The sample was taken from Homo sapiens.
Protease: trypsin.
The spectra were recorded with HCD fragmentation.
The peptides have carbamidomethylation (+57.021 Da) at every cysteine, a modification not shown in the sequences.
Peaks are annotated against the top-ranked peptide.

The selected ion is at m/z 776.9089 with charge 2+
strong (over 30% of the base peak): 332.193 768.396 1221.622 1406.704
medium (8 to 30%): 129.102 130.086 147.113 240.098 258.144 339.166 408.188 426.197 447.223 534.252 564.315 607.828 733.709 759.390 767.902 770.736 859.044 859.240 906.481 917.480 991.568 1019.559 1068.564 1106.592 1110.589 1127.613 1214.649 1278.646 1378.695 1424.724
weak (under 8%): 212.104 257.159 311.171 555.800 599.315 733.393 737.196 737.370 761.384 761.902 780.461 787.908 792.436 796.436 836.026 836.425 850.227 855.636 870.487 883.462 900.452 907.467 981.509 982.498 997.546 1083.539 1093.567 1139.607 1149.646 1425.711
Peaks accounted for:
| m/z | ion |
|---|---|
| 129.10 | y1-H2O |
| 130.09 | y1-NH3 |
| 147.11 | y1 |
| 212.10 | a2 |
| 240.10 | b2 |
| 257.16 | y2-H2O |
| 258.14 | y2-NH3 |
| 311.17 | a3 |
| 332.19 | y3 |
| 339.17 | b3 |
| 408.19 | b4-H2O |
| 426.20 | b4 |
| 447.22 | y4 |
| 534.25 | y5 |
| 555.80 | y10-NH3^2 |
| 564.32 | y10^2 |
| 599.32 | y11-NH3^2 |
| 607.83 | y11^2 |
| 761.38 | y7 |
| 767.90 | prec-H2O^2 |
| 768.40 | prec-NH3^2 |
| 792.44 | b7 |
| 900.45 | y8-NH3 |
| 906.48 | b8 |
| 917.48 | y8 |
| 991.57 | a9 |
| 1019.56 | b9 |
| 1106.59 | b10 |
| 1110.59 | y10-NH3 |
| 1127.61 | y10 |
| 1214.65 | y11 |
| 1221.62 | b11 |
| 1278.65 | b12 |
| 1406.70 | b13 |
Shortlist:
1. [Gln->pyro-Glu]-QQVSPIRNLSDGQK | 99%
Mods: cyclisation to pyroglutamate on the N-terminus
Molecular formula: C65H109N21O23
Calculated mass: 1551.8005 Da
Intensity explained: 76%
Backbone bonds with an ion: 11 of 13
Organism: Homo sapiens